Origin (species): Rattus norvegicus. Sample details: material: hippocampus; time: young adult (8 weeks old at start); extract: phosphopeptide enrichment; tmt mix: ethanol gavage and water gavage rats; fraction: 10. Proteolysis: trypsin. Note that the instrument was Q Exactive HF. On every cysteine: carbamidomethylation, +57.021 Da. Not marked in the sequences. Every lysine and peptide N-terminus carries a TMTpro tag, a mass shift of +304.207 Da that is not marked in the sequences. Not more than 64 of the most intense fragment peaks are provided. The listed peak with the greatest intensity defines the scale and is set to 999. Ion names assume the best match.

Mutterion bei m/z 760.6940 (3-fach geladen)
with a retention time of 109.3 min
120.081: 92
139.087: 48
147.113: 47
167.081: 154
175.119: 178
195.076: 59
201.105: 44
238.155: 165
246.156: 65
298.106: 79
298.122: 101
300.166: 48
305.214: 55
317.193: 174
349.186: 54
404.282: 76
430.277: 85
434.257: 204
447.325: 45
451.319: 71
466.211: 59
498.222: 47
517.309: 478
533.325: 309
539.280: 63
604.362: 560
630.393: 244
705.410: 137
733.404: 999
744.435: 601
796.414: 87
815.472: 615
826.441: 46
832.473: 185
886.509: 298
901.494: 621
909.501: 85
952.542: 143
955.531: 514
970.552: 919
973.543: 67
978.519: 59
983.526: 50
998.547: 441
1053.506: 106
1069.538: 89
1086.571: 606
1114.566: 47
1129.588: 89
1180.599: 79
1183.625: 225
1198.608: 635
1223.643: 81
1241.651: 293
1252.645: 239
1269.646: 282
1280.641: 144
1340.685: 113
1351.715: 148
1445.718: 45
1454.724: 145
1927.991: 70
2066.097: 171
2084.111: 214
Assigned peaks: y1 175.12, y2 246.16, y3 317.19, y4 430.28, y5 517.31, y6 630.39, y7 744.44, y8 815.47, y9 886.51, y10 1053.51, b1 434.26, b2 533.33, b3 604.36, b4 733.40, b5 832.47, y3-NH3 300.17, y10-H3PO4 955.53, y11-H3PO4 1086.57, y12-H3PO4 1183.63, b6-H3PO4 901.49, b7-H3PO4 998.55, b8-H3PO4 1129.59, a4 705.41, intact tag 305.21
ID: EVAEVS[+79.9663]PMS[+79.9663]AANISIAAR
Estimated probability: 99%
PTMs: phosphorylation on S6 and phosphorylation on S9
Theoretical neutral mass: 2279.0595 Da
Intensity explained: 59%
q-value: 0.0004